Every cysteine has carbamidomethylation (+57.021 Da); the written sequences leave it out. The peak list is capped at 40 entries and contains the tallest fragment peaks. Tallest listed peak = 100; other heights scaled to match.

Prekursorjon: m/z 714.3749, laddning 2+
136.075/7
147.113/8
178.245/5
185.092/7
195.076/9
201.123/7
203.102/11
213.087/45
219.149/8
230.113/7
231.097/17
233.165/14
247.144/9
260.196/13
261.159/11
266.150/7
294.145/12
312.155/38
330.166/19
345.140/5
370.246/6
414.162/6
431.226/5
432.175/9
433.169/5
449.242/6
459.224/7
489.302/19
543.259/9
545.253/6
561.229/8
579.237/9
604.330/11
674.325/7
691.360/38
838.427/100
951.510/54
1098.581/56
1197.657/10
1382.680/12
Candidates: {"ETVFLFSDTQIK": "very strong"}
Theoretical neutral mass: 1426.7344 Da
Matched intensity: 81%
Bonds covered: 9 of 11
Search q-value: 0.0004
Source protein: AAA+ ATPase domain-containing protein (g.12334, A0A1B6F3E5)
Protein positions: 2516-2527
Fragment annotation:
136.075/7 (?)
147.113/8 (y1)
178.245/5 (?)
185.092/7 (?)
195.076/9 (?)
201.123/7 (internal TV)
203.102/11 (a2)
213.087/45 (b2-H2O)
219.149/8 (internal VF-CO)
230.113/7 (internal TQ)
231.097/17 (b2)
233.165/14 (internal FL-CO)
247.144/9 (internal VF)
260.196/13 (y2)
261.159/11 (internal FL)
266.150/7 (?)
294.145/12 (?)
312.155/38 (b3-H2O)
330.166/19 (b3)
345.140/5 (internal DTQ)
370.246/6 (y3-H2O)
414.162/6 (?)
431.226/5 (?)
432.175/9 (internal SDTQ)
433.169/5 (?)
449.242/6 (?)
459.224/7 (b4-H2O)
489.302/19 (y4)
543.259/9 (?)
545.253/6 (?)
561.229/8 (?)
579.237/9 (?)
604.330/11 (y5)
674.325/7 (?)
691.360/38 (y6)
838.427/100 (y7)
951.510/54 (y8)
1098.581/56 (y9)
1197.657/10 (y10)
1382.680/12 (?)

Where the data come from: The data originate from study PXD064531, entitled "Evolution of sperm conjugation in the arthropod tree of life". Spermatostyles microdissected from seminal vesicles, sperm removed, solubilised in Laemmli buffer, separated by SDS-PAGE into 4 slices, in-gel trypsin digestion; nanoLC C18 90 min gradient on Orbitrap Fusion Lumos, data-dependent top-20 CID MS/MS. Conditions of this sample: organism: Lepyronia quadrangularis; material: spermatostyles (pooled from several males); extract: SDS-PAGE gel slice, in-gel tryptic digest; fraction: gel slice 1. Cleaved with trypsin. Spectra were acquired on Orbitrap Fusion Lumos.